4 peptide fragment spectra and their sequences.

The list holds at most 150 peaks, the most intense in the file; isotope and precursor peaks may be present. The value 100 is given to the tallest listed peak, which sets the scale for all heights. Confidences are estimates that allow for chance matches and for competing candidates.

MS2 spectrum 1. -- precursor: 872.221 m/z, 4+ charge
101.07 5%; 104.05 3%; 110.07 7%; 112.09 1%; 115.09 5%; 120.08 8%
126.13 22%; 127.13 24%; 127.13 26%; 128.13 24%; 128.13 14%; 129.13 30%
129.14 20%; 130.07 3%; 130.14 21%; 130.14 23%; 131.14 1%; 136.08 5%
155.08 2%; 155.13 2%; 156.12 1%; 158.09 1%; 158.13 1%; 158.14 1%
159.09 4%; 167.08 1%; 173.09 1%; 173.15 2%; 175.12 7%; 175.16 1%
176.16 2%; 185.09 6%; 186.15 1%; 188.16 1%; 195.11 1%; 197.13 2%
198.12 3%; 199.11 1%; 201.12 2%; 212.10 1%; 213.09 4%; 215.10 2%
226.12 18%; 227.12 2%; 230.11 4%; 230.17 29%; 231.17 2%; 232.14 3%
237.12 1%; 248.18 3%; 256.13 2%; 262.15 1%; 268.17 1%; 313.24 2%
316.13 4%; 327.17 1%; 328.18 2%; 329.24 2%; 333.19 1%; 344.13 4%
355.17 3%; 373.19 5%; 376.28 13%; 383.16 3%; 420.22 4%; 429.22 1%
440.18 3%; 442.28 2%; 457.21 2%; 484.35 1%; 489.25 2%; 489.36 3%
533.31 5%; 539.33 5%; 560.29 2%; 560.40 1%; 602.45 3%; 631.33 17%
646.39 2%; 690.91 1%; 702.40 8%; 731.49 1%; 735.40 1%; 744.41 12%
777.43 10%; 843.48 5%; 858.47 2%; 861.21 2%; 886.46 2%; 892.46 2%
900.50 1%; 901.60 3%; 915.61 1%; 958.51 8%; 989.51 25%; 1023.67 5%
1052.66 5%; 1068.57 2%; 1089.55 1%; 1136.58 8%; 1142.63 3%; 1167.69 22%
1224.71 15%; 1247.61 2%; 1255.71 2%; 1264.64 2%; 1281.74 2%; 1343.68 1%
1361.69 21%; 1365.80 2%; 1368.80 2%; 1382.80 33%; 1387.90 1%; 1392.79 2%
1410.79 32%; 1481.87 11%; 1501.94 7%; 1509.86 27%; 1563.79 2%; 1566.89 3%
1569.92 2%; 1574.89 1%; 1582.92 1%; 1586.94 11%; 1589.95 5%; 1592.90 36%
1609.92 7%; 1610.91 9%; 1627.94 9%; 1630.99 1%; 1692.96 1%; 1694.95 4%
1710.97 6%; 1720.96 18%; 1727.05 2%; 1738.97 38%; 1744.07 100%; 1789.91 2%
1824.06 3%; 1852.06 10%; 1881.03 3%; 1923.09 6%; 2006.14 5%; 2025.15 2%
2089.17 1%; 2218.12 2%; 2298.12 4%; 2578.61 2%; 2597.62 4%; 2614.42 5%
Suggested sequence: [TMT6plex]-GTLK[TMT6plex]GHN[Deamidated]GWVTQIATTPQFPDMILSASR
Match confidence: confident, 98%
Mods: a TMT 6/10/11-plex tag on the N-terminus, a TMT 6/10/11-plex tag on K4 and deamidation on N7 | Backbone bonds with an ion: 22 of 27
Assigned peaks: [(101.07, "immonium Q"), (104.05, "immonium M"), (110.07, "immonium H"), (112.09, "immonium R-NH3"), (120.08, "immonium F"), (126.13, "reporter"), (127.13, "reporter"), (127.13, "reporter"), (128.13, "reporter"), (128.13, "reporter"), (129.13, "reporter"), (129.14, "reporter"), (130.14, "reporter"), (130.14, "reporter"), (131.14, "reporter"), (155.08, "int(AT-H2O)"), (158.09, "y(1)-NH3"), (159.09, "immonium W"), (173.09, "int(AT)"), (175.12, "y(1)"), (185.09, "int(PD-CO)"), (198.12, "int(PQ-CO)"), (199.11, "int(TP)"), (201.12, "int(VT)"), (212.10, "int(TQ-H2O)"), (213.09, "int(PD)"), (226.12, "int(PQ)"), (227.12, "int(PQ) 13C"), (230.11, "int(TQ)"), (230.17, "whole tag"), (231.17, "whole tag 13C"), (262.15, "y(2)"), (327.17, "int(TPQ)"), (333.19, "y(3)"), (344.13, "int(PDM)"), (373.19, "int(PQF)"), (420.22, "y(4)"), (457.21, "int(PDMI)"), (533.31, "y(5)"), (646.39, "y(6)"), (777.43, "y(7)"), (892.46, "y(8)"), (915.61, "b(5)"), (989.51, "y(9)"), (1052.66, "b(6)"), (1136.58, "y(10)"), (1167.69, "b(7)"), (1224.71, "b(8)"), (1247.61, "y(11)-NH3"), (1264.64, "y(11)"), (1343.68, "y(12)-H2O"), (1361.69, "y(12)"), (1382.80, "a(9)"), (1392.79, "b(9)-H2O"), (1410.79, "b(9)"), (1481.87, "a(10)"), (1509.86, "b(10)"), (1563.79, "y(14)"), (1582.92, "a(11)"), (1592.90, "b(11)-H2O"), (1610.91, "b(11)"), (1710.97, "a(12)"), (1720.96, "b(12)-H2O"), (1738.97, "b(12)"), (1824.06, "a(13)"), (1852.06, "b(13)"), (1923.09, "b(14)"), (2006.14, "b(15)-H2O")]

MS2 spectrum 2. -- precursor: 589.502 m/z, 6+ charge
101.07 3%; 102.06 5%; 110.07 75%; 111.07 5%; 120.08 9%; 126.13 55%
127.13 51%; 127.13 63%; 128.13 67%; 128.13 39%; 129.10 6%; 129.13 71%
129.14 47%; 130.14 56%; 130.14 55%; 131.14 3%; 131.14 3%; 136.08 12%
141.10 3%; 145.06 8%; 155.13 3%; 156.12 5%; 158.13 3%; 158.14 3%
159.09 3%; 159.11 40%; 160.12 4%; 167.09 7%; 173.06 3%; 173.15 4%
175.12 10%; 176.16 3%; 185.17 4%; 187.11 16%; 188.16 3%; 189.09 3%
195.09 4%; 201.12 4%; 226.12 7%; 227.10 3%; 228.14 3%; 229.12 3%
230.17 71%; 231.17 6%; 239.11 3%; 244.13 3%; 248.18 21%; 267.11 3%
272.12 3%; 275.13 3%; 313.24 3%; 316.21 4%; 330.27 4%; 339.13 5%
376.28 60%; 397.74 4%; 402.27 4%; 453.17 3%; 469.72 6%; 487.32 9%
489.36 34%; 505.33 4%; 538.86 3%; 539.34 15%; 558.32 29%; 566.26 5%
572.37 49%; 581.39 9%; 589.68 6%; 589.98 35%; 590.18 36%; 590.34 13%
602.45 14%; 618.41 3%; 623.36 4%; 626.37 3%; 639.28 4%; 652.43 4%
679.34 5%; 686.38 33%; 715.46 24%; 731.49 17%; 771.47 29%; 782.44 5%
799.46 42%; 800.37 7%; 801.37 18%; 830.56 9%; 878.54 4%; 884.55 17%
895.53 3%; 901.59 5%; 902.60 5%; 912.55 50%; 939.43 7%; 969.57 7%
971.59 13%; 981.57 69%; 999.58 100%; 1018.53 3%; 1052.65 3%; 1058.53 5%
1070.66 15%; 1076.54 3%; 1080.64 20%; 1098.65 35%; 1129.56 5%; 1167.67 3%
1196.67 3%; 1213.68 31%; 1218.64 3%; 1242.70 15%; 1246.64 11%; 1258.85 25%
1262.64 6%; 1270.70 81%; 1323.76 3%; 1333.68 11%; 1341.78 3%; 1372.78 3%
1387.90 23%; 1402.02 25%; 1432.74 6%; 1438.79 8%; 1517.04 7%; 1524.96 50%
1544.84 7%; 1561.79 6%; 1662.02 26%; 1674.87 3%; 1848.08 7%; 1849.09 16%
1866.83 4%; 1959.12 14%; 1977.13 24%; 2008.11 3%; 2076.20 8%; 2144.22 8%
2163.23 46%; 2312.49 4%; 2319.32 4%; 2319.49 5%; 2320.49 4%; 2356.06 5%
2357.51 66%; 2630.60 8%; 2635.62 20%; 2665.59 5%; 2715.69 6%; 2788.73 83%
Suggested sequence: [TMT6plex]-RGDQLLSVN[Deamidated]GVSVEGEHHEK[TMT6plex]AVELLK[TMT6plex]
Match confidence: fairly confident, 90%
Mods: a TMT 6/10/11-plex tag on the N-terminus, deamidation on N9, a TMT 6/10/11-plex tag on K20 and a TMT 6/10/11-plex tag on K26 | Backbone bonds with an ion: 22 of 25
Assigned peaks: [(101.07, "immonium Q"), (102.06, "immonium E"), (110.07, "immonium H"), (111.07, "immonium H 13C"), (126.13, "reporter"), (127.13, "reporter"), (127.13, "reporter"), (128.13, "reporter"), (128.13, "reporter"), (129.13, "reporter"), (129.14, "reporter"), (130.14, "reporter"), (130.14, "reporter"), (131.14, "reporter"), (131.14, "reporter"), (145.06, "int(GD-CO)"), (159.11, "int(SV-CO)"), (160.12, "int(SV-CO) 13C"), (173.06, "int(GD)"), (187.11, "int(SV)"), (201.12, "int(LS)"), (226.12, "int(GVS-H2O)"), (229.12, "int(VE)"), (230.17, "whole tag"), (231.17, "whole tag 13C"), (239.11, "int(EH-CO)"), (244.13, "int(GVS)"), (267.11, "int(EH)"), (272.12, "int(VN[Deamidated]G)"), (275.13, "int(HH)"), (376.28, "y(1)"), (453.17, "int(EGEH)"), (489.36, "y(2)"), (558.32, "b(3)"), (602.45, "y(3)"), (686.38, "b(4)"), (731.49, "y(4)"), (771.47, "a(5)"), (782.44, "b(5)-NH3"), (799.46, "b(5)"), (830.56, "y(5)"), (884.55, "a(6)"), (895.53, "b(6)-NH3"), (901.59, "y(6)"), (912.55, "b(6)"), (971.59, "a(7)"), (981.57, "b(7)-H2O"), (999.58, "b(7)"), (1070.66, "a(8)"), (1080.64, "b(8)-H2O"), (1098.65, "b(8)"), (1213.68, "b(9)"), (1242.70, "a(10)"), (1258.85, "y(7)"), (1270.70, "b(10)"), (1387.90, "y(8)"), (1438.79, "b(12)-H2O"), (1524.96, "y(9)"), (1662.02, "y(10)"), (1848.08, "y(12)"), (1959.12, "y(13)-H2O"), (1977.13, "y(13)"), (2076.20, "y(14)"), (2163.23, "y(15)"), (2319.32, "y(17)")]

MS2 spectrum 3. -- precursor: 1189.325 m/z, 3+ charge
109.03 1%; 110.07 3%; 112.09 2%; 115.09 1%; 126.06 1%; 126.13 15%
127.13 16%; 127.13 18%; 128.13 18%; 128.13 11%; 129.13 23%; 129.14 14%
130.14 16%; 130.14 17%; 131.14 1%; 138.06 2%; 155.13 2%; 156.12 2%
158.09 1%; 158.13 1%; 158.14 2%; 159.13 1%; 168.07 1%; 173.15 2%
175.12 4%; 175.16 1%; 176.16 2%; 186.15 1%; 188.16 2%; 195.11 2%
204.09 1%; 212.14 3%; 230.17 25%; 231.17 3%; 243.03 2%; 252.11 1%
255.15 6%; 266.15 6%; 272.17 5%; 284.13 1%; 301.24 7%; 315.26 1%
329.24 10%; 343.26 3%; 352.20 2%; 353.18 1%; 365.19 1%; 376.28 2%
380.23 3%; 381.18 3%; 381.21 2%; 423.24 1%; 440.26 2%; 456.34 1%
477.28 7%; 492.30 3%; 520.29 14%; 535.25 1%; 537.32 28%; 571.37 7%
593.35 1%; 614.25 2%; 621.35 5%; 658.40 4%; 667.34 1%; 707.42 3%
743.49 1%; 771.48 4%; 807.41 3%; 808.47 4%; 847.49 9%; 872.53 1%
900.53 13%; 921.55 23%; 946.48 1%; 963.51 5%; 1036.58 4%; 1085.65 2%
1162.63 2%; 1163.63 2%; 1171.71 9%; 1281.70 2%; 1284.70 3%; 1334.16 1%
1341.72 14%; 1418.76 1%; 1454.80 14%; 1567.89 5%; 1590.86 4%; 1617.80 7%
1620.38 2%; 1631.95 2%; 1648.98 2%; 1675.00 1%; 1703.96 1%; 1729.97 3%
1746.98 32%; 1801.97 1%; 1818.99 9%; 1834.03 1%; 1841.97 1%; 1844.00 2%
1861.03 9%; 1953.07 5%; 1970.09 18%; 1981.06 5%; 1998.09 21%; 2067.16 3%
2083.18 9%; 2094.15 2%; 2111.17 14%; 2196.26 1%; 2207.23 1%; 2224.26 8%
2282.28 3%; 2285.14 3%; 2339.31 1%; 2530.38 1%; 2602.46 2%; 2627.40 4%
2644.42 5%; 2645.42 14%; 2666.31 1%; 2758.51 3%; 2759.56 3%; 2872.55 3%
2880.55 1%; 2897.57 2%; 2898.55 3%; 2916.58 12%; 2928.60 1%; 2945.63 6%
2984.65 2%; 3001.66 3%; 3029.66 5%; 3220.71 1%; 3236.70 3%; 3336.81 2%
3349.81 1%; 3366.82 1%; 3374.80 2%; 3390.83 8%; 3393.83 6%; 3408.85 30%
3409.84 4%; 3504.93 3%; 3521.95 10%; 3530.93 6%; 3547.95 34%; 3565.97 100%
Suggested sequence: [TMT6plex]-VYEGERPLTK[TMT6plex]DNHLLGTFDLTGIPPAPR at M+1
Match confidence: confident, 99%
Mods: a TMT 6/10/11-plex tag on the N-terminus and a TMT 6/10/11-plex tag on K10 | Backbone bonds with an ion: 20 of 27
Assigned peaks: [(110.07, "immonium H"), (112.09, "immonium R-NH3"), (126.13, "reporter"), (127.13, "reporter"), (127.13, "reporter"), (128.13, "reporter"), (128.13, "reporter"), (129.13, "reporter"), (129.14, "reporter"), (130.14, "reporter"), (130.14, "reporter"), (131.14, "reporter"), (158.09, "y(1)-NH3"), (175.12, "y(1)"), (195.11, "int(PP)"), (230.17, "whole tag"), (231.17, "whole tag 13C"), (252.11, "int(NH)"), (255.15, "y(2)-NH3"), (266.15, "int(PPA)"), (272.17, "y(2)"), (301.24, "a(1)"), (329.24, "b(1)"), (365.19, "int(NHL)"), (423.24, "y(4)-NH3"), (440.26, "y(4)"), (492.30, "b(2)"), (520.29, "y(5)-NH3"), (537.32, "y(5)"), (593.35, "a(3)"), (621.35, "b(3)"), (707.42, "y(7)"), (807.41, "b(5)"), (808.47, "y(8)"), (921.55, "y(9)"), (946.48, "b(6)-NH3"), (963.51, "b(6)"), (1036.58, "y(10)"), (1284.70, "y(12)"), (1341.72, "y(13)"), (1454.80, "y(14)"), (1567.89, "y(15)"), (1631.95, "b(10)"), (1729.97, "b(11)-NH3"), (1746.98, "b(11)"), (1801.97, "y(17)-NH3"), (1818.99, "y(17)"), (1844.00, "b(12)-NH3"), (1861.03, "b(12)"), (1970.09, "a(13)"), (1981.06, "b(13)-NH3"), (1998.09, "b(13)"), (2083.18, "a(14)"), (2094.15, "b(14)-NH3"), (2111.17, "b(14)"), (2196.26, "a(15)"), (2207.23, "b(15)-NH3"), (2224.26, "b(15)"), (2602.46, "y(22)"), (2627.40, "b(19)-NH3"), (2644.42, "b(19)"), (2645.42, "b(19) 13C"), (2897.57, "b(22)-H2O"), (2898.55, "b(22)-H2O 13C")]

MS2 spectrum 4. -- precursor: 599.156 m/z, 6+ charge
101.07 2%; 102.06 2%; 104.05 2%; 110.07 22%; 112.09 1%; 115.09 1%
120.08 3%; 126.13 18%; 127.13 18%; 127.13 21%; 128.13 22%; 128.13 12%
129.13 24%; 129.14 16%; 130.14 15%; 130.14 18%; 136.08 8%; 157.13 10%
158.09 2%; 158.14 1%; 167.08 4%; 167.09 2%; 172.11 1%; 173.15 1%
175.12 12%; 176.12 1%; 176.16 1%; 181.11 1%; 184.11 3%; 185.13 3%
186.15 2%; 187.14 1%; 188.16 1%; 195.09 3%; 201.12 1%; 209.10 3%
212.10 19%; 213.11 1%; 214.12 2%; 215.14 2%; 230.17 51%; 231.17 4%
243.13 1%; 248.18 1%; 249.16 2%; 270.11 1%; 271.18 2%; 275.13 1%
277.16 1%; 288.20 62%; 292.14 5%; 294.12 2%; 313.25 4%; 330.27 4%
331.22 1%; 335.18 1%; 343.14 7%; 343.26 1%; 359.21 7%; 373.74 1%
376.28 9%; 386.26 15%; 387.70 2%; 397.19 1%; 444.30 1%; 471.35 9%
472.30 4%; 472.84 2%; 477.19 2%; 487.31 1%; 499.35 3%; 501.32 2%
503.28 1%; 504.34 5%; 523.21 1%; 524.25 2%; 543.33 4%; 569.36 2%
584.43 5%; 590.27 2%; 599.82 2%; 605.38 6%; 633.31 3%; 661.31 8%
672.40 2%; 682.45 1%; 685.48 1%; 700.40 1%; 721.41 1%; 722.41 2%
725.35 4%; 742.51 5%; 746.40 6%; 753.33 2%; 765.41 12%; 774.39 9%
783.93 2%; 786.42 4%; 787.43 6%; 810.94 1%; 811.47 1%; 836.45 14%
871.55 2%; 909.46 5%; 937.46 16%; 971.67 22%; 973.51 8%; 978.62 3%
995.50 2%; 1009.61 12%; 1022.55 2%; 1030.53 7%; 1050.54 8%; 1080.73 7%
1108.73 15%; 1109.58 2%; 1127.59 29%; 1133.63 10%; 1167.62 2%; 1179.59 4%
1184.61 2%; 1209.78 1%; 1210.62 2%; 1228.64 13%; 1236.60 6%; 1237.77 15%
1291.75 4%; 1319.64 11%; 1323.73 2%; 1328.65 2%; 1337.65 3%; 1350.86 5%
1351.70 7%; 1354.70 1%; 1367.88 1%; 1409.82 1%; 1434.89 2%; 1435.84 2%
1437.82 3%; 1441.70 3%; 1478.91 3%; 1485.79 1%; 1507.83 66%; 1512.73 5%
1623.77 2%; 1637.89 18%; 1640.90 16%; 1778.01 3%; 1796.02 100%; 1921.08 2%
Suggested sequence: ALSDHHIYLEGTLLK[TMT6plex]PNMVTPGHAC[Carbamidomethyl]TQK[TMT6plex]
Match confidence: confident, 99%
Mods: a TMT 6/10/11-plex tag on K15, carbamidomethylation on C25 and a TMT 6/10/11-plex tag on K28 | Backbone bonds with an ion: 19 of 27
Assigned peaks: [(101.07, "immonium Q"), (102.06, "immonium E"), (104.05, "immonium M"), (110.07, "immonium H"), (126.13, "reporter"), (127.13, "reporter"), (127.13, "reporter"), (128.13, "reporter"), (128.13, "reporter"), (129.13, "reporter"), (129.14, "reporter"), (130.14, "reporter"), (130.14, "reporter"), (136.08, "immonium Y"), (157.13, "a(2)"), (158.14, "a(2) 13C"), (185.13, "b(2)"), (230.17, "whole tag"), (231.17, "whole tag 13C"), (292.14, "int(PGH)"), (343.14, "int(PNM)"), (376.28, "y(1)"), (387.70, "b(7)(2+)"), (477.19, "int(SDHH)"), (487.31, "y(2)-NH3"), (504.34, "y(2)"), (523.21, "int(PGHAC[Carbamidomethyl])"), (524.25, "b(5)"), (569.36, "int(K[TMT6plex]PN)"), (584.43, "int(LLK[TMT6plex])"), (605.38, "y(3)"), (633.31, "a(6)"), (661.31, "b(6)"), (682.45, "int(LK[TMT6plex]PN)"), (685.48, "int(TLLK[TMT6plex])"), (700.40, "int(K[TMT6plex]PNM)"), (746.40, "a(7)"), (765.41, "y(4)"), (774.39, "b(7)"), (836.45, "y(5)"), (909.46, "a(8)"), (937.46, "b(8)"), (973.51, "y(6)"), (1022.55, "a(9)"), (1030.53, "y(7)"), (1050.54, "b(9)"), (1109.58, "y(8)-H2O"), (1127.59, "y(8)"), (1179.59, "b(10)"), (1210.62, "y(9)-H2O"), (1228.64, "y(9)"), (1236.60, "b(11)"), (1319.64, "b(12)-H2O"), (1337.65, "b(12)"), (1921.08, "b(15)")]

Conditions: Taxonomy: Homo sapiens. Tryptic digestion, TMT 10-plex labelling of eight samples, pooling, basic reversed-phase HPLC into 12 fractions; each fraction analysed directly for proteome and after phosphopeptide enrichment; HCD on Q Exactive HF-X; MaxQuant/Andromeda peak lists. Protein cleavage by trypsin. Instrument | Q Exactive HF-X. Charge deconvolution was applied to those fragments whose charge was readable.